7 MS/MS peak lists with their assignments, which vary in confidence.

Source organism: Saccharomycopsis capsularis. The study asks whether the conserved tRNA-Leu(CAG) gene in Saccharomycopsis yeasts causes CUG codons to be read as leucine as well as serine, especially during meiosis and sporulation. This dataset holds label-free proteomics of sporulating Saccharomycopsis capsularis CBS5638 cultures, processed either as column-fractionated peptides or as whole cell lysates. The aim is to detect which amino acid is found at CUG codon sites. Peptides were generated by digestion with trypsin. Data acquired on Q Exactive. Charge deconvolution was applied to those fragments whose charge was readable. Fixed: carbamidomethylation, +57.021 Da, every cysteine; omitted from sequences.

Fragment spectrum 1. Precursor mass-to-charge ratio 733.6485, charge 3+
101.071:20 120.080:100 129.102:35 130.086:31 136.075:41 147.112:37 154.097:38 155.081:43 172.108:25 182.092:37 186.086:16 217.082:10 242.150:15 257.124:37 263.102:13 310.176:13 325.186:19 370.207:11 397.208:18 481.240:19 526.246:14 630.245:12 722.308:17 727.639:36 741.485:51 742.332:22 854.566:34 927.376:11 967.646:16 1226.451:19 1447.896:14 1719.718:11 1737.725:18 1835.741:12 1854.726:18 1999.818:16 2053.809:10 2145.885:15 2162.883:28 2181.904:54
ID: QAFDDAISELDTLSEESYK + a calcium ion in place of two protons (+37.947 Da) (site open)
Confidence in the match: 40%
Competing matches: something else (confidence 60%)
Interpreted peaks: 101.071 a1+; 120.080 immonium F; 129.102 y1-H2O+; 130.086 y1-NH3+; 136.075 immonium Y; 147.112 y1+; 172.108 a2+; 182.092 b2-H2O+; 217.082 SE internal; 263.102 FD internal; 310.176 y2+; 397.208 y3+; 526.246 y4+; 630.245 b6-H2O+; 727.639 precursor-H2O+++; 742.332 y6+; 1226.451 b11-NH3+; 1719.718 y15-H2O+; 1737.725 y15+; 1835.741 y16-NH3+; 1999.818 y17+; 2053.809 y18-NH3+

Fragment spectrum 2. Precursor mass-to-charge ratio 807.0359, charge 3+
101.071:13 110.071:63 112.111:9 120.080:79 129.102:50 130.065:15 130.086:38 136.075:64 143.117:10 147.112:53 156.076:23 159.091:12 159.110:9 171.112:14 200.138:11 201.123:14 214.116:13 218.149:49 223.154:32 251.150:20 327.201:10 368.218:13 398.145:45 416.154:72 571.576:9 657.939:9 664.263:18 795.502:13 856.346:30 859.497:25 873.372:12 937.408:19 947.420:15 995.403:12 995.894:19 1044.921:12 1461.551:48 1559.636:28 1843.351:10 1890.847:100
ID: YDHLPENAFYMVGGIEDVLAK plus a calcium ion in place of two protons (+37.947 Da), site not determined
Confidence in the match: 40%
Competing matches: something else (confidence 60%)
Interpreted peaks: 110.071 immonium H; 120.080 immonium F; 129.102 y1-H2O+; 130.086 y1-NH3+; 136.075 immonium Y; 143.117 GI-CO internal; 147.112 y1+; 171.112 GI internal; 200.138 y2-H2O+; 201.123 y2-NH3+; 214.116 VGG internal; 218.149 y2+; 223.154 HL-CO internal; 251.150 HL internal; 327.201 VGGI internal; 398.145 b3-H2O+; 416.154 b3+; 873.372 b15++; 937.408 y17-NH3++; 995.403 b17++; 1044.921 b18++; 1890.847 y17+

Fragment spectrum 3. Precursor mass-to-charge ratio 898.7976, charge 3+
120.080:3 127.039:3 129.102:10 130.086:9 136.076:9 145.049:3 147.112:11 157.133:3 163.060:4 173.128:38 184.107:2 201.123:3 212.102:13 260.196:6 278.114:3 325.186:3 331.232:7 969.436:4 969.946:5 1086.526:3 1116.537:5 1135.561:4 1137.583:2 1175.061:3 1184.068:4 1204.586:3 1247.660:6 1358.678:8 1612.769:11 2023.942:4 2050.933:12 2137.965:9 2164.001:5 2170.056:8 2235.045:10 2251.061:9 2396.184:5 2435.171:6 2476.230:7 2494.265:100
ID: SIPNLSVWRPADGNETSAAYLVALK + a sodium ion in place of a proton (+21.982 Da) (site open)
Confidence in the match: 40%
Competing matches: something else (confidence 60%)
Interpreted peaks: 129.102 y1-H2O+; 130.086 y1-NH3+; 136.076 immonium Y; 147.112 y1+; 173.128 a2+; 184.107 PN-CO internal; 201.123 b2+; 212.102 PN internal; 260.196 y2+; 325.186 IPN internal; 331.232 y3+; 1247.660 y23++; 1358.678 y13+; 2170.056 y20+; 2435.171 b23+; 2476.230 y23-H2O+; 2494.265 y23+

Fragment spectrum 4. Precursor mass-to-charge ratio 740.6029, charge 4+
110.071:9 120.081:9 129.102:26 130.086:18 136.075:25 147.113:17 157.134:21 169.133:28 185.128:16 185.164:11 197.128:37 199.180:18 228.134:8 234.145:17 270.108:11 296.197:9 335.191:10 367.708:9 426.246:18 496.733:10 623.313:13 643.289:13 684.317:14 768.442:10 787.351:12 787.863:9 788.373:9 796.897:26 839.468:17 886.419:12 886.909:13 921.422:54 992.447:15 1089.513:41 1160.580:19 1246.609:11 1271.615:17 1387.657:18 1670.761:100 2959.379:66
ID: ALLELLDDAPVTPGETRPAYDGYETSK and a calcium ion in place of two protons (+37.947 Da), position not fixed by the fragments
Confidence in the match: 90%
Competing matches: none in contention
Interpreted peaks: 129.102 y1-H2O+; 130.086 y1-NH3+; 136.075 immonium Y; 147.113 y1+; 157.134 a2+; 169.133 PV-CO internal; 185.128 b2+; 197.128 PV internal; 234.145 y2+; 335.191 y3+; 426.246 TRPA internal; 684.317 y6+; 768.442 b7+; 787.351 y14++; 921.422 b8+; 992.447 b9+; 1089.513 b10+; 1271.615 b12-H2O+; 1387.657 y12+; 1670.761 y15+; 2959.379 precursor+

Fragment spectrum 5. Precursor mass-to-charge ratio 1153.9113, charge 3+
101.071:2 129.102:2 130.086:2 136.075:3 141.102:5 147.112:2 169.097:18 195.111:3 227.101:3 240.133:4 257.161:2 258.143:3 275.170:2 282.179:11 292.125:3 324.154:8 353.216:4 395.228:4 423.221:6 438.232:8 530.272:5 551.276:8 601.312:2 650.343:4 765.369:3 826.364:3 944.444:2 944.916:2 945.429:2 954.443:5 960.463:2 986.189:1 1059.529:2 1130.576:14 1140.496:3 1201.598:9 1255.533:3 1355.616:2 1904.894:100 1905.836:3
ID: LAGDSQLEFVAAPALAPPEVQVDSNLMEQYQK with an M+1 precursor
Confidence in the match: 60%
Competing matches: something else (confidence 40%)
Interpreted peaks: 101.071 immonium Q; 129.102 y1-H2O+; 130.086 y1-NH3+; 136.075 immonium Y; 141.102 AP-CO internal; 147.112 y1+; 169.097 AP internal; 195.111 PP internal; 227.101 PE internal; 240.133 AAP internal; 257.161 y2-H2O+; 258.143 y2-NH3+; 275.170 y2+; 282.179 PAL internal; 292.125 QY internal; 324.154 PPE internal; 353.216 APAL internal; 423.221 PPEV internal; 438.232 y3+; 551.276 PPEVQ internal; 650.343 PPEVQV internal; 826.364 y6+; 944.444 b9-NH3+; 1904.894 y16+

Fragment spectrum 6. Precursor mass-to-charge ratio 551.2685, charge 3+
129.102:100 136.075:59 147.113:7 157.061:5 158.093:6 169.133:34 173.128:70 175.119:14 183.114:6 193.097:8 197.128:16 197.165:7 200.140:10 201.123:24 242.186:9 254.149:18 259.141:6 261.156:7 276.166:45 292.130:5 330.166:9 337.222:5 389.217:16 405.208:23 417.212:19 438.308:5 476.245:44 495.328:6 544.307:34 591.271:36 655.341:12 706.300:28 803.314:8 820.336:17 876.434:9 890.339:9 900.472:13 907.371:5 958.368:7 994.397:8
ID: no confident match

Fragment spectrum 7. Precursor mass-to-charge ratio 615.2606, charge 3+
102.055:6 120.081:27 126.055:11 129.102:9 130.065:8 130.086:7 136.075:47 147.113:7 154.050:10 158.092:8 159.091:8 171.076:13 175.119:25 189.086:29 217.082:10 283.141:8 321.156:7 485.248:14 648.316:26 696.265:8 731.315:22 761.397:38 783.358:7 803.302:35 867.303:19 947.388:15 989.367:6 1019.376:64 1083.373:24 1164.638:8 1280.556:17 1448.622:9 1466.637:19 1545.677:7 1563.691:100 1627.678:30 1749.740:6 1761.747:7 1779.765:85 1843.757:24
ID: SEPWSVM(+15.99)PDLYFYR plus a calcium ion in place of two protons (+37.947 Da), site not determined
Confidence in the match: 40%
Competing matches: something else (confidence 60%)
Interpreted peaks: 102.055 immonium E; 120.081 immonium F; 136.075 immonium Y; 158.092 y1-NH3+; 159.091 immonium W; 175.119 y1+; 189.086 a2+; 217.082 b2+; 321.156 y2-NH3+; 485.248 y3+; 648.316 y4+; 761.397 y5+; 1019.376 b9-CH4SO+; 1083.373 b9+; 1280.556 y10-CH4SO+; 1466.637 y11-CH4SO+; 1563.691 y12-CH4SO+; 1627.678 y12+; 1843.757 precursor+